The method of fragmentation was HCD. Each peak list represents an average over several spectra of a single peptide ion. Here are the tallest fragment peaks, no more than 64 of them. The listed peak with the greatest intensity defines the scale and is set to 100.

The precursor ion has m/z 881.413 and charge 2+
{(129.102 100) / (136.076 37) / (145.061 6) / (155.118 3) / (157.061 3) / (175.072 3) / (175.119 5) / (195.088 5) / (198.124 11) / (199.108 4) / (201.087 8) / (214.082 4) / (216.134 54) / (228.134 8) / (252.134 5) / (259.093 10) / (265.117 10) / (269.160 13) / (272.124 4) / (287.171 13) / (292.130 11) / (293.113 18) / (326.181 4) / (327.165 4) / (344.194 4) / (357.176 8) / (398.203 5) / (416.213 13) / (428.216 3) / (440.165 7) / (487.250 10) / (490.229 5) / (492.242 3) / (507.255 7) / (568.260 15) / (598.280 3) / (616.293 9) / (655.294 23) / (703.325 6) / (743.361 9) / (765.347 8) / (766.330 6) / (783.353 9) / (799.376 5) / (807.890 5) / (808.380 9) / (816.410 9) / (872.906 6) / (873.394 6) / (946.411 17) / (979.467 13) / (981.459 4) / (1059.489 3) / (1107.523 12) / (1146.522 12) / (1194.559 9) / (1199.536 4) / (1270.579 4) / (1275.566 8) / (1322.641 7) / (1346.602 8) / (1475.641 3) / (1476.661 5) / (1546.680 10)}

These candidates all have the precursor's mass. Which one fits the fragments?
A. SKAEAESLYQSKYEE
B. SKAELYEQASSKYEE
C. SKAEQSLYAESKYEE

A: SKAEAESLYQSKYEE. Totals of matched b and y ions: 25 for A, 14 for B and 14 for C.

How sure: 0.99
Peak identities:
m/z 440.165: y3
m/z 568.260: y4
m/z 655.294: y5
m/z 783.353: y6
m/z 946.411: y7
m/z 1059.489: y8
m/z 1146.522: y9
m/z 1275.566: y10
m/z 1346.602: y11
m/z 1475.641: y12
m/z 1546.680: y13
m/z 216.134: b2
m/z 287.171: b3
m/z 416.213: b4
m/z 487.250: b5
m/z 616.293: b6
m/z 703.325: b7
m/z 816.410: b8
m/z 979.467: b9
m/z 490.229: b9++
m/z 1107.523: b10
m/z 1194.559: b11
m/z 1322.641: b12
m/z 743.361: b13++
m/z 807.890: b14++
m/z 259.093: y2-H2O
m/z 765.347: y6-H2O
m/z 766.330: y6-NH3
m/z 198.124: b2-H2O
m/z 199.108: b2-NH3
m/z 269.160: b3-H2O
m/z 398.203: b4-H2O
m/z 598.280: b6-H2O
m/z 799.376: b8-NH3
m/z 872.906: precursor-NH3++
m/z 201.087: int(AE)
m/z 265.117: int(YE-CO)
m/z 272.124: int(AEA)
m/z 292.130: int(YQ)
m/z 293.113: int(YE)
m/z 326.181: int(QSK-H2O)
m/z 344.194: int(QSK)
m/z 492.242: int(SLYQ)
m/z 507.255: int(YQSK)
m/z 136.076: Y immonium
m/z 808.380: b14++ 13C
m/z 873.394: precursor-NH3++ 13C
m/z 1476.661: y12 13C